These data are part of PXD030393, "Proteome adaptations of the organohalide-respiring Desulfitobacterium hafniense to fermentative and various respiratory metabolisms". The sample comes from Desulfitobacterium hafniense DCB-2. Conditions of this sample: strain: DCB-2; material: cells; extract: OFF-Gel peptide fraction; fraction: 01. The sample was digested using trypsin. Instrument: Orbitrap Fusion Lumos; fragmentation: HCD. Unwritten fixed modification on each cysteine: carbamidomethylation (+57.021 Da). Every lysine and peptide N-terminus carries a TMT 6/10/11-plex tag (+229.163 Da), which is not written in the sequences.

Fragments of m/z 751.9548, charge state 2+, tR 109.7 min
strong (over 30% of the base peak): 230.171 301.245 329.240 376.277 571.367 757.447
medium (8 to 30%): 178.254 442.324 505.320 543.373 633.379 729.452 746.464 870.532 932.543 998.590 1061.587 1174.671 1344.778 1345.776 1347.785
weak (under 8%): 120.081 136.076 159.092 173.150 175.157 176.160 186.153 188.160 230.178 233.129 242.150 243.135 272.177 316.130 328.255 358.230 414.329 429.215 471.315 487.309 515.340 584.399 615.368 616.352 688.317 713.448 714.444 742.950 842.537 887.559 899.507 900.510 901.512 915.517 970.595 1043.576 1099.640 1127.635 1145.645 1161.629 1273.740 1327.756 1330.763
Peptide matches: {"VLEWLQEK": "99%"}
PTMs: only the fixed ones | Elemental formula: C65[13C]8H117N13[15N]2O18 | Mass error: +2.7 ppm | Bond coverage: 7 of 7 | Source protein: NMT1/THI5 like domain protein (Dhaf_2659, B8FW73) | Taxon: Desulfitobacterium hafniense
Peak labels: 159.092 (Imm-W), 230.171 (cleaved tag), 242.150 (int LQ), 243.135 (int LE), 301.245 (a1), 316.130 (int EW), 329.240 (b1), 376.277 (y1), 414.329 (a2), 429.215 (int LEW), 442.324 (b2), 487.309 (y2-H2O), 505.320 (y2), 543.373 (a3), 571.367 (b3), 615.368 (y3-H2O), 616.352 (y3-NH3), 633.379 (y3), 729.452 (a4), 742.950 (p-H2O^2+), 746.464 (y4), 757.447 (b4), 842.537 (a5), 870.532 (b5), 915.517 (y5-NH3), 932.543 (y5), 970.595 (a6), 998.590 (b6), 1043.576 (y6-H2O), 1061.587 (y6), 1099.640 (a7), 1127.635 (b7), 1174.671 (y7)